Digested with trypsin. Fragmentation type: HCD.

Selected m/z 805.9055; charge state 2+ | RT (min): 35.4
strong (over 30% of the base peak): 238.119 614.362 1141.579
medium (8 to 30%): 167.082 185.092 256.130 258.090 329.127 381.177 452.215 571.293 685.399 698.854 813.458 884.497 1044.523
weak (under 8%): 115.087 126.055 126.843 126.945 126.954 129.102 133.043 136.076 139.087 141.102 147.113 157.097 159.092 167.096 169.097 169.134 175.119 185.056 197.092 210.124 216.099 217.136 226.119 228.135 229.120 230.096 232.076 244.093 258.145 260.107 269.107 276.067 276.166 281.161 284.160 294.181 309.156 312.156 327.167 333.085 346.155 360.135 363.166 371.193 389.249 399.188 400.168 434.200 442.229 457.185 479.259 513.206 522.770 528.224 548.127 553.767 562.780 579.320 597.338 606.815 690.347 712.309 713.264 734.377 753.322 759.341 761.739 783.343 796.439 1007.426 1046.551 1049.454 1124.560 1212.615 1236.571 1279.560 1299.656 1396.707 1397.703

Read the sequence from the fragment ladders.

Precursor m/z = 805.9055, charge = 2+, neutral mass = 1609.796 Da.

y series from the C-terminal end, starting value H2O + H+ (19.018):
y1 175.119: +156.101 = R
y2 276.166: +101.047 = T
y3 389.249: +113.083 = L/I
y5 614.362: +225.113 = maybe P + Q; order not shown
y6 685.399: +71.037 = A
y7 813.458: +128.059 = Q
y8 884.497: +71.039 = A
y9 1044.523: +160.026 = C(+57.02)
y10 1141.579: +97.056 = P
y11 1212.615: +71.036 = A
y12 1299.656: +87.041 = S
y13 1396.707: +97.051 = P
Delta mass, final y ion to intact peptide (MH+): 214.10 = maybe D + V; order not shown

With a proton (1.007) as the starting point, the b ladder from the N-terminus reads:
b? 312.156: +311.149 = a stretch that the mass alone does not identify
b? 399.188: +87.032 = S

Combined: [214.10 Da]PSAPC[+57.0215]AQA[225.113 Da]LTR. These steps give only the mass of each gap. Read L as L or I.

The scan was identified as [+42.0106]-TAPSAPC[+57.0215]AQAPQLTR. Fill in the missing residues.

[+42.0106]-TA accounts for the 214.10 gap (calc. 214.095).
PQ accounts for the 225.113 gap (calc. 225.111).
Total: 1609.788 Da calculated, 1609.796 Da from the precursor.

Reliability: high, 99%
Labelled peaks: {"C(cam) immonium": 133.043, "AP-CO internal": 141.102, "PS-CO internal": 157.097, "PS-H2O internal": 167.082, "AP internal": 169.097, "y(1)+": 175.119, "PS internal": 185.092, "b(2)-H2O+": 197.092, "PQ internal": 226.119, "PC[+57.0215]-CO internal": 230.096, "C[+57.0215]A internal": 232.076, "APS-H2O internal": 238.119, "APS internal": 256.130, "PC[+57.0215] internal": 258.090, "y(2)+": 276.166, "a(3)+": 284.160, "b(3)+": 312.156, "APSA internal": 327.167, "APC[+57.0215] internal": 329.127, "C[+57.0215]AQ internal": 360.135, "a(4)+": 371.193, "b(4)-H2O+": 381.177, "y(3)+": 389.249, "b(4)+": 399.188, "APC[+57.0215]A internal": 400.168, "b(5)-H2O+": 452.215, "PC[+57.0215]AQ internal": 457.185, "y(9)++": 522.770, "PC[+57.0215]AQA internal": 528.224, "y(10)-NH3++": 562.780, "y(10)++": 571.293, "y(5)-NH3+": 597.338, "y(11)++": 606.815, "y(5)+": 614.362, "y(6)+": 685.399, "y(13)-NH3++": 690.347, "y(13)++": 698.854, "y(14)++": 734.377, "y(7)-NH3+": 796.439, "y(7)+": 813.458, "y(8)+": 884.497, "y(9)+": 1044.523, "y(10)-NH3+": 1124.560, "y(10)+": 1141.579, "y(11)+": 1212.615, "y(12)+": 1299.656, "y(13)+": 1396.707, "y(13)+ 13C": 1397.703}